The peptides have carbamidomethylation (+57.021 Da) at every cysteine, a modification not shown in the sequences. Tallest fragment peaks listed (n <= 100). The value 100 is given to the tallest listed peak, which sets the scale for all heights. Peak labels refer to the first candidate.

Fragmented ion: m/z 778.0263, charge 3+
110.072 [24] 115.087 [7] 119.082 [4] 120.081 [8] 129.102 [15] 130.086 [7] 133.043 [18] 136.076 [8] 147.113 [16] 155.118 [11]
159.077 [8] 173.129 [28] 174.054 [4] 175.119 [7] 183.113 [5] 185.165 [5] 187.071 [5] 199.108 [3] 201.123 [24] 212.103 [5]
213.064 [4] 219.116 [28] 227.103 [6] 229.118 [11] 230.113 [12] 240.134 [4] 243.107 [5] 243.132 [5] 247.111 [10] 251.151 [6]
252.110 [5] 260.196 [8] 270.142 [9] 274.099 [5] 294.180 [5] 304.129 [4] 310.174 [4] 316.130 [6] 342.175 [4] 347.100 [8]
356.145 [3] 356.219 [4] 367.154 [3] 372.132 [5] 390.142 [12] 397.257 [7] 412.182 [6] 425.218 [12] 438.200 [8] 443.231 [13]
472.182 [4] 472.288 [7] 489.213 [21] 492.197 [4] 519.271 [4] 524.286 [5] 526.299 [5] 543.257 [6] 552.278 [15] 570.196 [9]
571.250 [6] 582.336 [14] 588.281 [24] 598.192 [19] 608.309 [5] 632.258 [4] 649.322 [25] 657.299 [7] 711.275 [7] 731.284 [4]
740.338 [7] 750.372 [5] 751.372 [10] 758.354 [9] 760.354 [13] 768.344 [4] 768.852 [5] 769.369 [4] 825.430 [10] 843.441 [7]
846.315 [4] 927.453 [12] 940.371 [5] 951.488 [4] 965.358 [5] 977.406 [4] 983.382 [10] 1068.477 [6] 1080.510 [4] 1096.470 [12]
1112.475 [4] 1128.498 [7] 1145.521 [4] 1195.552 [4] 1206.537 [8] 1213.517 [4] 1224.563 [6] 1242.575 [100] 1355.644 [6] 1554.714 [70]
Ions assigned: {"147.113": "y1 +K", "260.196": "y2 +L", "397.257": "y3 +H", "526.299": "y4 +E", "927.453": "y8", "1145.521": "y9 +W[+31.9898]", "1242.575": "y10 +P", "1355.644": "y11 +I", "247.111": "b2 +M[+15.9949]V", "304.129": "b3 +G", "489.213": "b5 +NA", "588.281": "b6 +V", "129.102": "y1-H2O", "130.086": "y1-NH3", "751.372": "y6-H2O", "1128.498": "y9-NH3", "1224.563": "y10-H2O", "183.113": "b2-CH4SO", "240.134": "b3-CH4SO", "472.182": "b5-NH3", "524.286": "b6-CH4SO", "571.250": "b6-NH3", "731.284": "b7-NH3", "219.116": "a2", "243.107": "internal-GNA", "342.175": "internal-VGNA", "372.132": "internal-CTQ-H2O", "390.142": "internal-CTQ", "110.072": "imm H", "133.043": "imm C(cam)"}
Suggested sequence: M[+15.9949]VGNAVCTQIPW[+31.9898]GTNEEHLK
Est. probability: 90%
PTMs: oxidation on M1 and dioxidation on W12
Formula: C98H154N28O34S2
Cleavages seen: 12 of 19
Neutral mass: 2331.057 Da

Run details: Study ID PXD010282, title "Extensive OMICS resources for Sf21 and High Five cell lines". The study covers Spodoptera frugiperda and Trichoplusia ni. The sample: strain: Sf21; material: cells; extract: tryptic peptides, high pH reversed-phase prefractionated; method: MaxQuant Andromeda peak list, HCD FTMS. Peptides were produced with trypsin as the protease. Multiply charged fragments may be listed at their singly charged m/z, since the data were charge-deconvoluted.